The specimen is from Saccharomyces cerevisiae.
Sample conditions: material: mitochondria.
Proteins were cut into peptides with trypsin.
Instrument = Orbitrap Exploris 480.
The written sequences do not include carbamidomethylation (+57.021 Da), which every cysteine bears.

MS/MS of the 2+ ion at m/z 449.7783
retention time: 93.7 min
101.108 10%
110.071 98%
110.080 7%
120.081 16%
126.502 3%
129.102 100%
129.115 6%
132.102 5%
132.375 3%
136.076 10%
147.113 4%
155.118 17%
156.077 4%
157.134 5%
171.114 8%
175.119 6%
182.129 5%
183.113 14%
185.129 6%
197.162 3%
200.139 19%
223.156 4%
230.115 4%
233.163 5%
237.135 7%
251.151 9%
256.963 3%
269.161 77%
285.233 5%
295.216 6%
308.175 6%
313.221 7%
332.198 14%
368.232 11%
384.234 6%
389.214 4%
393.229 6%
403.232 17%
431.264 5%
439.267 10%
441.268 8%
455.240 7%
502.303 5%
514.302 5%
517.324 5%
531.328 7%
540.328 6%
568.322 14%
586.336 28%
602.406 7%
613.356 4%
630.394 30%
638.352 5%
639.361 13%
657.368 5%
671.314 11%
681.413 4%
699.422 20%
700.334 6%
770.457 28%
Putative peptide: KAIFAVHL - almost certain, 99%
Mods: none; Formula: C44H71N11O9; Monoisotopic mass: 897.5436 Da; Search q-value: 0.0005; Protein: Mitochondrial inner membrane m-AAA protease component YTA12 (YTA12, P40341); Position in protein: 525-532; Neutral mass: 897.542 Da; Order not shown by the fragments: none
Fragment ions:
ion	m/z
a1	101.11
Imm-H	110.07
Imm-F	120.08
y1	132.10
int AI-CO	157.13
int AV	171.11
b2-H2O	182.13
b2-NH3	183.11
int AI	185.13
b2	200.14
int VH	237.14
y2-H2O	251.15
y2	269.16
a3	285.23
b3-H2O	295.22
int AVH	308.18
b3	313.22
int AIF	332.20
y3	368.23
b7²⁺	384.23
int AIFA	403.23
int IFAV	431.26
y4	439.27
precursor-NH3²⁺	441.27
int FAVH	455.24
b5-NH3	514.30
b5	531.33
y5	586.34
a6	602.41
b6	630.39
y6	699.42
y7	770.46